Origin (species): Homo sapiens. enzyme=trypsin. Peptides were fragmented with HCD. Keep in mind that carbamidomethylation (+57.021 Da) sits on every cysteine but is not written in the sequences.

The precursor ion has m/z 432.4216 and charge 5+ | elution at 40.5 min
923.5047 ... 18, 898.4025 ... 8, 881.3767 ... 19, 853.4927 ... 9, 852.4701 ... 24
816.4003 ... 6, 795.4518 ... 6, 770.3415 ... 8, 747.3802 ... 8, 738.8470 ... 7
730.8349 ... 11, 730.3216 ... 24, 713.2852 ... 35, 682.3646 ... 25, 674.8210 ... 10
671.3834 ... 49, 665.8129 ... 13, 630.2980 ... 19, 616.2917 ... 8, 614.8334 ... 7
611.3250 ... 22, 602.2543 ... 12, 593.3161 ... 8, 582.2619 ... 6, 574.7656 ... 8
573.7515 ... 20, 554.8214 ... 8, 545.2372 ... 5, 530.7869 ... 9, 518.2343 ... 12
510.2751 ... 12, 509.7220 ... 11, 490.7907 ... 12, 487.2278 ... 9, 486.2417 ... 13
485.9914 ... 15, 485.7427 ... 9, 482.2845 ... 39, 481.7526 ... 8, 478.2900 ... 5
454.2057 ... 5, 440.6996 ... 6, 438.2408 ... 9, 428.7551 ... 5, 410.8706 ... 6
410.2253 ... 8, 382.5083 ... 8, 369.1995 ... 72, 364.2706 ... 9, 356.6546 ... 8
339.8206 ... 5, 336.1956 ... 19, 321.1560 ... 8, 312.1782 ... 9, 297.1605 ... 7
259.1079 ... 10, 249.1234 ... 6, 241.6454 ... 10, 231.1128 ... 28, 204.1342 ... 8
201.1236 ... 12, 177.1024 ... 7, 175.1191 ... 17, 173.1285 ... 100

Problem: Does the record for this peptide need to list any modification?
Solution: No.

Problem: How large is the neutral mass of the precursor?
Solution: Neutral mass = 5 × (m/z − 1.00728) = 2157.072 Da.

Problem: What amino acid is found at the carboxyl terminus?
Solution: R = arginine.

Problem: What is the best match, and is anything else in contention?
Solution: SLQDASRGDPAHAGLAELGHR (99%)

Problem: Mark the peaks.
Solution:
- 175.1191: y1
- 312.1782: y2
- 369.1995: y3
- 482.2845: y4
- 241.6454: y4 2+
- 611.3250: y5
- 682.3646: y6
- 795.4518: y7
- 852.4701: y8
- 923.5047: y9
- 530.7869: y10 2+
- 614.8334: y12 2+
- 410.2253: y12 3+
- 201.1236: b2
- 593.3161: y5-H2O
- 297.1605: y5-H2O 2+
- 173.1285: a2

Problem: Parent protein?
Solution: Pre-B-cell leukemia transcription factor-interacting protein 1 (PBXIP1, Q96AQ6), residues 415 to 435.

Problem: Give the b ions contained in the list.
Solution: b2.

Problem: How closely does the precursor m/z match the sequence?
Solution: Since the calculated m/z is 432.4208, the error works out to +1.9 ppm.